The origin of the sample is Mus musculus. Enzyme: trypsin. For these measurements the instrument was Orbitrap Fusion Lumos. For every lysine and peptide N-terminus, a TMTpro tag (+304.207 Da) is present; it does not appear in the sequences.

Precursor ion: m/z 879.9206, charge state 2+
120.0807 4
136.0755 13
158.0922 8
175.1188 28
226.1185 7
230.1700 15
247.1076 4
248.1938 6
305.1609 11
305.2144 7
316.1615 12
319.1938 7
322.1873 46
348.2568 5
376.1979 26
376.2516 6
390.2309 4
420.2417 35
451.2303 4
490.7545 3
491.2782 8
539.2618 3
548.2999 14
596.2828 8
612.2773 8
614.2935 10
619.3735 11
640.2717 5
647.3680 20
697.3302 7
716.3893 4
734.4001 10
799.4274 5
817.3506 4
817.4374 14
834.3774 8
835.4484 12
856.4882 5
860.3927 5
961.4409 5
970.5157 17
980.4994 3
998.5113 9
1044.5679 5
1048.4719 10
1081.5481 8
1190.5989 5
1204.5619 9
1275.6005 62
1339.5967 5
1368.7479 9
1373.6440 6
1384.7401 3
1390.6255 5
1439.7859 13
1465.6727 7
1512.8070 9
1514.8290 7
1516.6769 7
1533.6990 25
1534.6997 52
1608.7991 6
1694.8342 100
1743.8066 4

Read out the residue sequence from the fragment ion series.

The neutral mass calculated from the precursor m/z 879.9206 and charge 2+ is 1757.827 Da.

For the y series, read from the C-terminus and start from water plus a proton (19.018):
y1 175.1188: +156.1010 = R
y2 322.1873: +147.0685 = F
y3 451.2303: +129.0430 = E
y4 614.2935: +163.0632 = Y
y 1339.5967: +725.3032 = a stretch of undetermined residues
From the final y ion to the full peptide (MH+): 419.24 = D with the terminal +304.21

b series, N-terminal residue first, counted from a proton (1.007):
b1 420.2417: +419.2344 = D with the terminal +304.21
b2 491.2782: +71.0365 = A
b3 548.2999: +57.0217 = G
b4 647.3680: +99.0681 = V
b5 734.4001: +87.0321 = S
b6 835.4484: +101.0483 = T
b7 998.5113: +163.0629 = Y

Between the cleavages of b 998.5113 and y 614.2935, by the precursor mass: 147.04 = M(+15.99)

The peptide in the match is DAGVSTYM[+15.9949]YEFR, at 1757.826 Da by calculation.

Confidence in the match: 99%
Fragment assignments:
ion	m/z
y1	175.1188
y2	322.1873
y3	451.2303
y4	614.2935
y11	1339.5967
b1	420.2417
b2	491.2782
b3	548.2999
b4	647.3680
b5	734.4001
b6	835.4484
b7	998.5113
y1-NH3	158.0922
y2-NH3	305.1609
y4-H2O	596.2828
y5-CH4SO	697.3302
y6-CH4SO	860.3927
y7-CH4SO	961.4409
y8-CH4SO	1048.4719
y10-CH4SO	1204.5619
y11-CH4SO	1275.6005
b5-H2O	716.3893
b6-H2O	817.4374
b7-H2O	980.4994
b8-CH4SO	1081.5481
a4	619.3735
a7	970.5157
immonium F	120.0807
immonium Y	136.0755
tag ion	305.2144